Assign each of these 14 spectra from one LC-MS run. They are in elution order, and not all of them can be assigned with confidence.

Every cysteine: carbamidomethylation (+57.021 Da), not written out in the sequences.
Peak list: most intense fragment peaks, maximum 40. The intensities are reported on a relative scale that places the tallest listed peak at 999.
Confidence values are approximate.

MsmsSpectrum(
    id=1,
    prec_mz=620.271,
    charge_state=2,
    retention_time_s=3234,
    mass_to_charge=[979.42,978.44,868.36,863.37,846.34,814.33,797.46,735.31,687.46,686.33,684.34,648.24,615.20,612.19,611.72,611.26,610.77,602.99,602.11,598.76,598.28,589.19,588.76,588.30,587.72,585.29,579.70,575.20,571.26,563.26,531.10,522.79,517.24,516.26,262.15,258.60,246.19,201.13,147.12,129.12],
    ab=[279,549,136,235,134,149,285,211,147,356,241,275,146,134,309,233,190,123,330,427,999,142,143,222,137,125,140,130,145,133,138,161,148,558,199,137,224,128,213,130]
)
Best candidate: NM[Oxidation]DQCSEIVK (99%)
Bonds covered: 7 of 9
Measured neutral mass: 1238.527 Da
Order not fixed by the main ion series: S6-I8
What each peak is: 978.44 -> y8+; 611.72 -> precursor-H2O++; 979.42 -> y8+ iso1; 648.24 -> b5-NH3+; 863.37 -> y7+; 246.19 -> y2+; 147.12 -> y1+; 735.31 -> y6+; 262.15 -> b2+; 563.26 -> y9++; 129.12 -> y1-H2O+; 575.20 -> y5+

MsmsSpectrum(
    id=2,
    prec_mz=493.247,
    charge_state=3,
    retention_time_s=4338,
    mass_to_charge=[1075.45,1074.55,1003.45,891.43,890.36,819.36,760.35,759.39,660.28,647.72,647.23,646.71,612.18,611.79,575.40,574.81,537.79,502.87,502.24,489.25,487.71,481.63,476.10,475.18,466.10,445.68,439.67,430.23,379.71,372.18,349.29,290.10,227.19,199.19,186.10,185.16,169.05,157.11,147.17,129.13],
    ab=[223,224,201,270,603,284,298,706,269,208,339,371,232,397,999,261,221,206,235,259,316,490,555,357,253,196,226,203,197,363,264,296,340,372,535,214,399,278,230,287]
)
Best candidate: GQAM[Oxidation]AIAYFHPQK (99%)
Bonds covered: 8 of 12
Measured neutral mass: 1476.719 Da
Order not fixed by the main ion series: G1-Q2, Y8-H10, P11-Q12
What each peak is: 890.36 -> y7+; 476.10 -> b9-H2O++; 186.10 -> b2+; 169.05 -> b2-NH3+; 611.79 -> y10++; 646.71 -> y11++; 372.18 -> y3+; 475.18 -> b5+; 819.36 -> y6+; 891.43 -> y7+ iso1; 502.24 -> y8++; 147.17 -> y1+; 1074.55 -> y9+; 537.79 -> y9++; 1003.45 -> y8+; 445.68 -> y7++

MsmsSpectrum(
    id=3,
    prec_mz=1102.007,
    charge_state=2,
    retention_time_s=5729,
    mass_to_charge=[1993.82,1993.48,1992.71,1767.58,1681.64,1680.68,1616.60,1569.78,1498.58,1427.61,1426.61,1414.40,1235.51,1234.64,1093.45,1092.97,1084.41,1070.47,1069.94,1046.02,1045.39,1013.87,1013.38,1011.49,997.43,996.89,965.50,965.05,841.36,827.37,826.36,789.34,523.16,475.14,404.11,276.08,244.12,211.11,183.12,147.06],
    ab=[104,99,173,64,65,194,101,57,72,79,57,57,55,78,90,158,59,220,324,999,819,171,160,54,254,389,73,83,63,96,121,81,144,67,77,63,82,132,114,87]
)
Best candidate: LPPQSPSM[Oxidation]DTSPCPSSPVFR (90%)
Bonds covered: 7 of 19
Measured neutral mass: 2201.999 Da
Order not fixed by the main ion series: P3-Q4, P6-D9, S11-C13, P14-R20
What each peak is: 1045.39 -> y19++; 996.89 -> y18++; 1070.47 -> b10+; 1680.68 -> y15+; 1992.71 -> y18+; 1092.97 -> precursor-H2O++; 523.16 -> b5+; 211.11 -> b2+; 826.36 -> a8+; 183.12 -> a2+; 789.34 -> y7+; 1234.64 -> y11+; 404.11 -> y3-NH3+; 1681.64 -> y15+ iso1; 1767.58 -> y16+; 841.36 -> y15++; 1414.40 -> b13+; 1235.51 -> y11+ iso1

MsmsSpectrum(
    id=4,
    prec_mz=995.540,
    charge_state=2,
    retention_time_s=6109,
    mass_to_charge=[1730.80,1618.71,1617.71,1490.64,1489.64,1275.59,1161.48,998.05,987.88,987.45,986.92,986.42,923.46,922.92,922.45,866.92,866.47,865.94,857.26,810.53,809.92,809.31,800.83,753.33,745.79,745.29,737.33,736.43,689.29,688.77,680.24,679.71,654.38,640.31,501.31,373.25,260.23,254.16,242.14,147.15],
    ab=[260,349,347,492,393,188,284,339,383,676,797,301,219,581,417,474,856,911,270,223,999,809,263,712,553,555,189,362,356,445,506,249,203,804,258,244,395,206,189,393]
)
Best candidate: RPPGGPGGGGELENTLQLIK (90%)
Bonds covered: 8 of 19
Measured neutral mass: 1989.065 Da
Order not fixed by the main ion series: R1-P2, P3-E13
What each peak is: 865.94 -> b18++; 809.31 -> b17++; 986.92 -> precursor-H2O++; 987.45 -> precursor-NH3++; 745.29 -> b16++; 688.77 -> b15++; 922.45 -> b19++; 260.23 -> y2+; 147.15 -> y1+; 1489.64 -> b16+; 1618.71 -> b17+ iso1; 1617.71 -> b17+; 1161.48 -> b13+; 857.26 -> b18-H2O++ or b18-NH3++; 800.83 -> b17-NH3++ or b17-H2O++; 1730.80 -> b18+; 501.31 -> y4+; 373.25 -> y3+; 254.16 -> b2+; 242.14 -> y2-H2O+; 1275.59 -> b14+

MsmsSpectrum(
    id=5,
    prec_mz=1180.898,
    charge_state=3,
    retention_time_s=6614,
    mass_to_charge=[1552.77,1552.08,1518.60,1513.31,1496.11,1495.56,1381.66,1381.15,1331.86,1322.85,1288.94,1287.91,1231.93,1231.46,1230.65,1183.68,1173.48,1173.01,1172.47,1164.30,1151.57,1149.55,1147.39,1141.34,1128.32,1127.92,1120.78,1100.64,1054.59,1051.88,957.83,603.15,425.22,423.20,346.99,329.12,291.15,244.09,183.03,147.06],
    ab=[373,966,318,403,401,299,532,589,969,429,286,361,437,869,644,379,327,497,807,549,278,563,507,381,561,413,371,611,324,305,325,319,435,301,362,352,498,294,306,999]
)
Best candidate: ENPVLDIVSNPEQSAVEQGDSNSSFNEHLKEK (60%)
Measured neutral mass: 3539.672 Da
What each peak is: 147.06 -> y1+; 1230.65 -> y22++; 1322.85 -> b25++; 1287.91 -> y23++; 244.09 -> b2+

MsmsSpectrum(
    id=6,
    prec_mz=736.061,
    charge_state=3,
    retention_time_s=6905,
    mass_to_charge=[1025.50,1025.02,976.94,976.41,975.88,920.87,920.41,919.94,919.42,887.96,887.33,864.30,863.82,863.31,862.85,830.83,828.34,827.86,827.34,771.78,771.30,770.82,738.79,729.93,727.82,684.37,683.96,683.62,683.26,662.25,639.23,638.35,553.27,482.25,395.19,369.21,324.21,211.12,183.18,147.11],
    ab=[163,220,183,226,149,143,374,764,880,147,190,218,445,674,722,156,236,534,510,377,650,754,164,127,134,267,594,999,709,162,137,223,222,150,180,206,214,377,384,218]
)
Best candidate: ASPLLAIGQQLAHQM[Oxidation]QLEGGK (90%)
Bonds covered: 7 of 20
Measured neutral mass: 2205.161 Da
Order not fixed by the main ion series: A1-S2, G8-G20
What each peak is: 683.62 -> y19+++; 919.42 -> y17++; 770.82 -> y14++; 862.85 -> y16++; 827.86 -> y15++; 976.41 -> y18++; 638.35 -> a7+; 553.27 -> b6+; 1025.02 -> y19++; 147.11 -> y1+; 369.21 -> b4+; 1025.50 -> y9-H2O+; 482.25 -> b5+

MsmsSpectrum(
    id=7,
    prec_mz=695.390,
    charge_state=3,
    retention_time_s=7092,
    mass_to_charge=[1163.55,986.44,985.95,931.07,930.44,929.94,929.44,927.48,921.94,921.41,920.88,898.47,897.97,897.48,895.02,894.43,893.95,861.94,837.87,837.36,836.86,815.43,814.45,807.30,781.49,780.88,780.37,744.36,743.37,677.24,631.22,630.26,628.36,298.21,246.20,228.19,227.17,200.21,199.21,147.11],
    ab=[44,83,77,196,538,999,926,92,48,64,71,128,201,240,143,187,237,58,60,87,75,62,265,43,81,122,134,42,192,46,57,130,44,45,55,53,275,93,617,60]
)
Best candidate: LIANLNM[Oxidation]LLRDENVNVVK (90%)
Bonds covered: 7 of 17
Measured neutral mass: 2083.148 Da
Order not fixed by the main ion series: N6-V16
What each peak is: 929.94 -> y16++; 199.21 -> a2+; 227.17 -> b2+; 893.95 -> y15++; 780.37 -> y13++; 837.36 -> y14++; 986.44 -> y17++; 147.11 -> y1+; 246.20 -> y2+; 298.21 -> b3+

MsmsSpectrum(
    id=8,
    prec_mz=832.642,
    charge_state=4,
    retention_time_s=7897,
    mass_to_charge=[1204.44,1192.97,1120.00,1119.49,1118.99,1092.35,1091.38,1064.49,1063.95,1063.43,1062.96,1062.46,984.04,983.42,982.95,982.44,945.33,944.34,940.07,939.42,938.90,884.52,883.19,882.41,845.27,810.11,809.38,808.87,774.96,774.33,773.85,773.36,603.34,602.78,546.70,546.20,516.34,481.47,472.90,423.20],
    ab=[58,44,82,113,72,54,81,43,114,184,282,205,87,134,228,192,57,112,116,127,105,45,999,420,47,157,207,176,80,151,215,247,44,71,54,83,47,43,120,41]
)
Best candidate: NCHM[Oxidation]GTQVFLCSLFAPVCLDRPIYPCR (90%)
Bonds covered: 10 of 26
Measured neutral mass: 3326.539 Da
Order not fixed by the main ion series: N1-Q7, P16-D20, R21-R27
What each peak is: 882.41 -> y14++; 1062.96 -> y17++; 773.36 -> y12++; 982.95 -> y16++; 809.38 -> y13++; 939.42 -> y15++; 472.90 -> b8++; 1119.49 -> y18++; 944.34 -> b8+; 546.20 -> b9++; 1091.38 -> b9+; 602.78 -> b10++; 1204.44 -> b10+; 945.33 -> b8+ iso1; 1092.35 -> b9+ iso1; 845.27 -> b7+; 1192.97 -> y19++; 481.47 -> y7++; 423.20 -> b7++

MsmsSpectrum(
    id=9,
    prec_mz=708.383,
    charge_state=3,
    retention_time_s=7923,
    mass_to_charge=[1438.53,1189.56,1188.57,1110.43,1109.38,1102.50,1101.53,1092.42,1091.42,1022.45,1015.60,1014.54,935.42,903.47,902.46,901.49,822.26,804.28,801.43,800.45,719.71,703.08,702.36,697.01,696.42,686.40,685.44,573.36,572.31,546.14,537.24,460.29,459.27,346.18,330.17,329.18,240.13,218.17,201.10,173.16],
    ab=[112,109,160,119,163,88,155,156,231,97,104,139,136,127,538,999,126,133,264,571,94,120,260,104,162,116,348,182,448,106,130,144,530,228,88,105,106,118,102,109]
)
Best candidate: EKFNSESLSSLTDILIQAK (99%)
Bonds covered: 11 of 18
Measured neutral mass: 2122.127 Da
Order not fixed by the main ion series: E1-S7, A18-K19
What each peak is: 901.49 -> y8+; 800.45 -> y7+; 902.46 -> y8+ iso1; 459.27 -> y4+; 572.31 -> y5+; 685.44 -> y6+; 801.43 -> y7+ iso1; 702.36 -> precursor-H2O+++; 1091.42 -> b10-H2O+; 346.18 -> y3+; 573.36 -> y5+ iso1; 1109.38 -> b10+; 1188.57 -> y11+; 1092.42 -> b10-H2O+ iso1; 1101.53 -> y10+; 460.29 -> y4+ iso1; 1014.54 -> y9+; 935.42 -> b8+; 804.28 -> b7-H2O+; 822.26 -> b7+; 1110.43 -> b10+ iso1; 218.17 -> y2+; 686.40 -> y6+ iso1; 1438.53 -> b13+; 1189.56 -> y11+ iso1; 546.14 -> b10-H2O++; 240.13 -> b2-H2O+; 329.18 -> y3-NH3+; 1015.60 -> y9+ iso1; 201.10 -> y2-NH3+; 1022.45 -> b9+; 719.71 -> b13++; 1102.50 -> y10+ iso1

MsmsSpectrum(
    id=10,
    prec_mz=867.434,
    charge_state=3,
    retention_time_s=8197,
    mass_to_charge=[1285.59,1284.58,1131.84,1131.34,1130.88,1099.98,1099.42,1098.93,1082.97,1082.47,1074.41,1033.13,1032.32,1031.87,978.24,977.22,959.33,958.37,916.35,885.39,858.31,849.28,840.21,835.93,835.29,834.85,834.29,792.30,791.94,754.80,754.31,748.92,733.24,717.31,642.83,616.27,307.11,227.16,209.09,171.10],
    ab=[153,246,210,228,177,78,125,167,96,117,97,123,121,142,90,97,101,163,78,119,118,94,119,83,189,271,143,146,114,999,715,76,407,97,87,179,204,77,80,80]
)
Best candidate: EPLPTM[Oxidation]FSM[Oxidation]LHPLDEITPLVCK (99%)
Bonds covered: 11 of 21
Measured neutral mass: 2599.280 Da
Order not fixed by the main ion series: E1-P2, S8-H11, P12-L13, D14-I16, P18-V20, C21-K22
What each peak is: 754.31 -> y19+++; 1284.58 -> y11+; 1131.34 -> y19++; 307.11 -> y2+; 616.27 -> y5+; 958.37 -> y16++; 1285.59 -> y11+ iso1; 792.30 -> y20+++; 1031.87 -> y17++; 885.39 -> y15++; 1082.47 -> y18++; 717.31 -> y6+; 1074.41 -> y9+; 642.83 -> y11++; 209.09 -> b2-H2O+; 227.16 -> b2+; 748.92 -> y19-NH3+++

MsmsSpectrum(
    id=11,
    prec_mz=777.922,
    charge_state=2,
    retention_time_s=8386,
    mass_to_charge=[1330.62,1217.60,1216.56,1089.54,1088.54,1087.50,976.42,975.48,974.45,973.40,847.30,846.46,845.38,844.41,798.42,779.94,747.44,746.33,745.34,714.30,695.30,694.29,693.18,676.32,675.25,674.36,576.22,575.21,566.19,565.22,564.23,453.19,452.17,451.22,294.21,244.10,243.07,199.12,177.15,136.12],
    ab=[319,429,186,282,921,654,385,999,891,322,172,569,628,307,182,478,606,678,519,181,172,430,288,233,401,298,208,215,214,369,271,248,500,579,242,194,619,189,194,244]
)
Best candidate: EPLELEVAVESLAR (90%)
Bonds covered: 5 of 13
Measured neutral mass: 1553.829 Da
Order not fixed by the main ion series: E1-L5, E10-R14
What each peak is: 451.22 -> b4-H2O+; 745.34 -> y7+; 973.40 -> y9+; 844.41 -> y8+; 674.36 -> y6+; 693.18 -> b6-H2O+; 564.23 -> b5-H2O+; 575.21 -> y5+; 199.12 -> a2+

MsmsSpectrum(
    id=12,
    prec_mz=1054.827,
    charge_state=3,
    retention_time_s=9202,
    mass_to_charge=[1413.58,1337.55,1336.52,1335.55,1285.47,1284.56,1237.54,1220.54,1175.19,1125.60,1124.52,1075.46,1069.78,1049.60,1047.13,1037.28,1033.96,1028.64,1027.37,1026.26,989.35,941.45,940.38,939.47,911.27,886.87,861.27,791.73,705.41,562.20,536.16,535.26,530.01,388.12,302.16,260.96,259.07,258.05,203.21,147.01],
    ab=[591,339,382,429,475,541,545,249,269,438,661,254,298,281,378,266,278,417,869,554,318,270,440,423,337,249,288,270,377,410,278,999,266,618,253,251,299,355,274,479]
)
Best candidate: LFSASEFEDPIVGEDIECANSM[Oxidation]GLFLQK (90%)
Bonds covered: 12 of 27
Measured neutral mass: 3161.459 Da
Order not fixed by the main ion series: L1-F2, S3-E8, P10-V12, G13-I16, A19-N20, S21-M22, G23-L24, L26-Q27
What each peak is: 535.26 -> y4+; 1124.52 -> y10+; 388.12 -> y3+; 1413.58 -> y12+; 1026.26 -> b9+; 1284.56 -> y11+; 147.01 -> y1+; 1285.47 -> y11+ iso1; 940.38 -> b17++; 1125.60 -> y10+ iso1; 1335.55 -> b12+; 939.47 -> y8+; 1336.52 -> b12+ iso1; 705.41 -> y6+; 258.05 -> y2-NH3+; 911.27 -> b8+; 536.16 -> y4+ iso1; 260.96 -> b2+; 1220.54 -> b22-H2O++

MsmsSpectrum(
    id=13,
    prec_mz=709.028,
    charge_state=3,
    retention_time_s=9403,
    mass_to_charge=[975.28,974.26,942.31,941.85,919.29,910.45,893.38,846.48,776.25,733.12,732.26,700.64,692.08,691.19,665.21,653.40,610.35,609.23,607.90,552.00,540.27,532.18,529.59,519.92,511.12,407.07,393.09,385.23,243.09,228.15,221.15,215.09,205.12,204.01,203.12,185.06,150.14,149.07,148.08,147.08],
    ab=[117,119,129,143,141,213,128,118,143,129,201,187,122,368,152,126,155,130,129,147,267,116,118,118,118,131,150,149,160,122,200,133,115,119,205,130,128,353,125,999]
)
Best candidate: LEPGDDFSLIQQEIFM[Oxidation]VK (90%)
Bonds covered: 7 of 17
Measured neutral mass: 2124.062 Da
Order not fixed by the main ion series: L1-E2, P3-I10, Q12-E13, M16-V17
What each peak is: 147.08 -> y1+; 540.27 -> y4+; 910.45 -> y7+; 243.09 -> b2+; 393.09 -> y3+; 941.85 -> y16++; 215.09 -> a2+; 609.23 -> b6-H2O+; 893.38 -> y15++ or y7-NH3+; 653.40 -> y5+; 228.15 -> y2-H2O+; 519.92 -> y8++

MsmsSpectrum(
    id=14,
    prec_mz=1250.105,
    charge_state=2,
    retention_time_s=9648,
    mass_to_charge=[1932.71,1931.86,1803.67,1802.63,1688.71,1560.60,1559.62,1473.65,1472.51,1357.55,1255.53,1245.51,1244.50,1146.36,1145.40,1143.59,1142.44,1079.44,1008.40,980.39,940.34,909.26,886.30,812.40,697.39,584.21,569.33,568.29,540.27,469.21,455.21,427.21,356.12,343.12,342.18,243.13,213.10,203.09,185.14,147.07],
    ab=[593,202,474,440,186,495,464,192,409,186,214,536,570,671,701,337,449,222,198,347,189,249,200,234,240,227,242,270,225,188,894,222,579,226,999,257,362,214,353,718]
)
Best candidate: VLELLEDQSDIVSTADHYYAAF (99%)
Bonds covered: 12 of 21
Measured neutral mass: 2498.195 Da
Order not fixed by the main ion series: V1-L2, S13-A15, D16-F22
What each peak is: 342.18 -> b3+; 455.21 -> b4+; 1145.40 -> y10+; 1244.50 -> y11+; 1245.51 -> y11+ iso1; 1560.60 -> y14+ iso1; 1803.67 -> y16+ iso1; 1559.62 -> y14+; 1142.44 -> b10+; 1802.63 -> y16+; 1472.51 -> y13+; 213.10 -> b2+; 185.14 -> a2+; 1143.59 -> b10+ iso1; 568.29 -> b5+; 697.39 -> b6+; 812.40 -> b7+; 540.27 -> a5+; 1079.44 -> y19++; 427.21 -> a4+; 1255.53 -> b11+; 1931.86 -> y17+; 886.30 -> y7+; 1473.65 -> y13+ iso1; 940.34 -> b8+; 1357.55 -> y12+

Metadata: The analysed material came from Mus musculus. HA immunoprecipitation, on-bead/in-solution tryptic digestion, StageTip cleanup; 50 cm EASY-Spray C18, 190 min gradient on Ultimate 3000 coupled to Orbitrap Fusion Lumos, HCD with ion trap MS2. Peptides were produced with trypsin as the protease. Which instrument and fragmentation? Orbitrap Fusion Lumos and HCD. Expect fragment mass errors of up to 0.5 m/z.